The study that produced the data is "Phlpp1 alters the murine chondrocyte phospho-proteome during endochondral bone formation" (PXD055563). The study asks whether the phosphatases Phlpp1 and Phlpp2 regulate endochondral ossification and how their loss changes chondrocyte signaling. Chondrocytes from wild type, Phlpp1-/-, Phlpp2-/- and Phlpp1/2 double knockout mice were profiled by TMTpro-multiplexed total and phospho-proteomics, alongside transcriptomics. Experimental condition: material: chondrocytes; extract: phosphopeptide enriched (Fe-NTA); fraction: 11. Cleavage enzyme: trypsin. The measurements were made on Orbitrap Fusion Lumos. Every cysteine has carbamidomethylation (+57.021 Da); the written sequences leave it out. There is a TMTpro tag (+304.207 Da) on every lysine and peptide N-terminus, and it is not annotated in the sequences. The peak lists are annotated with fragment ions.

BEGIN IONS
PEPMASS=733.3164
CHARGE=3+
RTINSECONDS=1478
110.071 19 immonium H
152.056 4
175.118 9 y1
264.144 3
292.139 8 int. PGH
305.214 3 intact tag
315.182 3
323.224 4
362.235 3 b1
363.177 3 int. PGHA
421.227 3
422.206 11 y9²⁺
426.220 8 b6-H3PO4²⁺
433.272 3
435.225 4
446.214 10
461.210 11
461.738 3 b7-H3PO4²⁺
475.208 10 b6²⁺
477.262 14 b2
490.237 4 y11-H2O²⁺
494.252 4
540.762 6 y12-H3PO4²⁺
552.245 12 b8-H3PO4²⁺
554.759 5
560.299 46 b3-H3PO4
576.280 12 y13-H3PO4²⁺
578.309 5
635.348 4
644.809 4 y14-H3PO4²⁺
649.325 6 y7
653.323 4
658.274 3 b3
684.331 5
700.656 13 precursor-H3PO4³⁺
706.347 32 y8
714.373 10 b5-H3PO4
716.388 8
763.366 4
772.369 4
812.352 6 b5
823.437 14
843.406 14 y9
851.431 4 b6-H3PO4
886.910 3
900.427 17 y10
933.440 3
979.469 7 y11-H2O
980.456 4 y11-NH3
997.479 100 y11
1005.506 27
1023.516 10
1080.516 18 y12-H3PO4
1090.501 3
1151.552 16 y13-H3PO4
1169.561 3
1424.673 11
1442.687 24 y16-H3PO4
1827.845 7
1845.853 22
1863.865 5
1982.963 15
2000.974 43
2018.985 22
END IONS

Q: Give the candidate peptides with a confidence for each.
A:
1) GDT[+79.9663]PGHAT[+79.9663]PGHGGATSSAR	99%

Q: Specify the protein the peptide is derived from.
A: Splicing factor 3B subunit 1 (Sf3b1, Q99NB9), residues 271 to 289.

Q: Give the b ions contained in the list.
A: b1, b2, b3, b5 and b6.

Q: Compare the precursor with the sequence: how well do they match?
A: The m/z calculates to 733.3165, so the error is -0.1 ppm.

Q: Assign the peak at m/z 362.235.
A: The peak at m/z 362.235 belongs to b1, i.e. the first residue (G), charge 1+.